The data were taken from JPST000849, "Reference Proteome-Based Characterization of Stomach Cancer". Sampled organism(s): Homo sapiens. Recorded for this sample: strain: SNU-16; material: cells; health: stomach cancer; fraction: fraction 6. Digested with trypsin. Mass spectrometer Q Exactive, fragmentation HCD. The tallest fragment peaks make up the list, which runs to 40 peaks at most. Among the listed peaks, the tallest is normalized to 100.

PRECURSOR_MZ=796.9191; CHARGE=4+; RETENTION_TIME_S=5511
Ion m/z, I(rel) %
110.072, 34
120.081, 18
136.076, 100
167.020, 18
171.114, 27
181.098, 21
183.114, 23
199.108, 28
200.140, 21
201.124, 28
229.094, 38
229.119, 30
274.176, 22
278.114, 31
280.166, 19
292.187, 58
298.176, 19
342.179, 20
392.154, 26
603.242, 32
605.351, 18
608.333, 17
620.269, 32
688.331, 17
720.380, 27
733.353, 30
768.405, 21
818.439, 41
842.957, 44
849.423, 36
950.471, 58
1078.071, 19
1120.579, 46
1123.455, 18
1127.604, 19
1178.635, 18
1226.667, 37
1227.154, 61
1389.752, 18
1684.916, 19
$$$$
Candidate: LDYNNIPTVVFSHPPIGTVGLTEDEAIHK[Label:13C(6)15N(2)]
Certainty: high, 90%
Chemical formula: C138[13C]6H222N34[15N]2O45
Monoisotopic mass: 3183.6332 Da
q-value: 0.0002
Protein match: Glutathione reductase, mitochondrial (GSR, P00390)
Protein positions: 406-434
Organism: Homo sapiens
Precursor neutral mass: 3183.647 Da
Stretches of unproven order: L1-D2, Y3-N5, P7-T8, V10-H13, P14-V19, G20-L21, E25-I27, H28-K29
Annotated peaks: 110.072 is imm H; 120.081 is imm F; 136.076 is imm Y; 171.114 is IG internal; 181.098 is PT-18 internal; 199.108 is PT internal; 201.124 is a(2); 229.094 is NN internal; 229.119 is b(2); 274.176 is y(2)-18; 278.114 is YN internal; 280.166 is PTV-18 internal; 292.187 is y(2); 298.176 is PTV internal; 342.179 is NNI internal; 603.242 is b(5)-17; 605.351 is y(5); 620.269 is b(5); 720.380 is y(6); 733.353 is b(6); 842.957 is y(16)^2+; 849.423 is y(7); 950.471 is y(8); 1078.071 is y(20)^2+; 1120.579 is y(10); 1127.604 is y(21)^2+; 1226.667 is y(23)^2+; 1684.916 is y(16)